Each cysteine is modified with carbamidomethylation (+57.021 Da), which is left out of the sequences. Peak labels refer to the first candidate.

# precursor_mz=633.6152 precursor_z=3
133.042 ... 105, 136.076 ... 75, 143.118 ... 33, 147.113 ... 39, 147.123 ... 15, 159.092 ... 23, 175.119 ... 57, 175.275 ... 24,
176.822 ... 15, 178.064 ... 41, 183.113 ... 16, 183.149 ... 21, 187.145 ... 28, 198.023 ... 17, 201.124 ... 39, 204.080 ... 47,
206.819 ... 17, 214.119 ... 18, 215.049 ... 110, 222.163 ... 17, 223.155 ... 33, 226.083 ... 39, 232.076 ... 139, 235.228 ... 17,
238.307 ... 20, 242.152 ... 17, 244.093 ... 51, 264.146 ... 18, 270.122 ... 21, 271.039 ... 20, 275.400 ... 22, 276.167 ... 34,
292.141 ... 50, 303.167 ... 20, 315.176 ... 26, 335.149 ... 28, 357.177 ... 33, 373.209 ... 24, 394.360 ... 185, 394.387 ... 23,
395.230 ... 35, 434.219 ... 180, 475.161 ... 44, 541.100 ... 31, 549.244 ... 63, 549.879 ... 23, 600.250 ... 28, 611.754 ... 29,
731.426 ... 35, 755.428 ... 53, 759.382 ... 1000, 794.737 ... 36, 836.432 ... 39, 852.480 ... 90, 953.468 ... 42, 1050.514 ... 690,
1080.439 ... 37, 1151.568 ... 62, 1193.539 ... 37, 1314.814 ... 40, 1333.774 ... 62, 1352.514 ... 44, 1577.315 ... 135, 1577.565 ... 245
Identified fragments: imm. C(cam) (133.04); y1 (175.12); a2 (204.08); b2 (232.08); internal QD (244.09); internal PGH (292.14); y2 (335.15); internal QDI (357.18); y3 (434.22); b4 (475.16); y4 (549.24); y6 (759.38); y8 (953.47); y9 (1050.51); y10 (1151.57)
Interpretation: ACQDICTPGHPIDVCR, 99%
Monoisotopic mass: 1897.8233 Da | Mass error: +0.2 ppm | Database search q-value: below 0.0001 | Source protein: Putative kunitz-type protease inhibitor (A0A3Q0KUE0) | Order taken from the database: A1-C2, Q3-D4, I5-C6, G9-H10, P11-I12

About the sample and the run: The specimen is from Schistosoma mansoni. Experimental condition: material: esophageal fragment; time: adult, 45 days after mouse infection. The digest was prepared with trypsin.